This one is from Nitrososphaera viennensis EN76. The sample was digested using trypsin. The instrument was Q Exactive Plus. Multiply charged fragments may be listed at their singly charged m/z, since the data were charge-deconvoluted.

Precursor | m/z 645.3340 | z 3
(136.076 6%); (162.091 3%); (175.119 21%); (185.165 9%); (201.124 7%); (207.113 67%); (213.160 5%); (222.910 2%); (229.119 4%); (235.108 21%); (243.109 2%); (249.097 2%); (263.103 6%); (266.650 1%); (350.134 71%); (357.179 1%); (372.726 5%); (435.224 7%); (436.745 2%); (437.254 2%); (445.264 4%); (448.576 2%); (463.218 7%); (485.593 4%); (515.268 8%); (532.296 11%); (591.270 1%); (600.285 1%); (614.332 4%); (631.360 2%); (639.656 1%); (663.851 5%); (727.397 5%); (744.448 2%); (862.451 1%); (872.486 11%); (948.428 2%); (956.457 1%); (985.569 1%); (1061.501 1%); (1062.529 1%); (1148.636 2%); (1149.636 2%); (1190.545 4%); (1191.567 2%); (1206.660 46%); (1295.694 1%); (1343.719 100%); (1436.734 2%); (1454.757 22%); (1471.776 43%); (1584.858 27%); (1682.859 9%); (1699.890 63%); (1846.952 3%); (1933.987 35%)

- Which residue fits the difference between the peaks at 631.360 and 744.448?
  Gap of 113.088 observed, consistent with residue mass 113.084 for leucine or isoleucine (L/I).

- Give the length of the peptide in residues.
  Residue count: 17.

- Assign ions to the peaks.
  y1 +R = 175.12; y4 +GGR = 445.26; y5 +S = 532.30; y5^2 = 266.65; y6 +V = 631.36; y7 +L = 744.45; y7^2 = 372.73; y8^2 +E = 437.25; y10 +YL = 1149.64; y11 +G = 1206.66; y12 +H = 1343.72; y13 +Q = 1471.78; y14 +L = 1584.86; y15 +D = 1699.89; y16 +F = 1846.95; b2 +SF = 235.11; b3 +D = 350.13; b4 +L = 463.22; b5 +Q = 591.27; b8 +HGY = 948.43; b9 +L = 1061.50; b10 +E = 1190.55; y5-17 = 515.27; y6-17 = 614.33; y12-17^2 = 663.85; y13-17 = 1454.76; y15-17 = 1682.86; a2 = 207.11; a4 = 435.22; prec-17^3 = 639.66; prec = 1933.99; int(LV-28) = 185.17; int(DL-28) = 201.12; int(LV) = 213.16; int(DL) = 229.12; int(FD) = 263.10; int(DLQ) = 357.18; Y immonium = 136.08

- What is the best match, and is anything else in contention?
  SFDLQHGYLELVSGGRR
Certainty: 99%

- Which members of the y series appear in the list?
  y1, y4, y5, y6, y7, y8, y10, y11, y12, y13, y14, y15 and y16.

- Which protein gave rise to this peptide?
  Aspartate--tRNA(Asp) ligase (aspS1, A0A060HLS2), residues 345 to 361.

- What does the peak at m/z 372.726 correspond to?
  That peak, m/z 372.726, is y7^2: the last 7 residues (LVSGGRR), charge 2+.

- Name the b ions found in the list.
  b2, b3, b4, b5, b8, b9 and b10.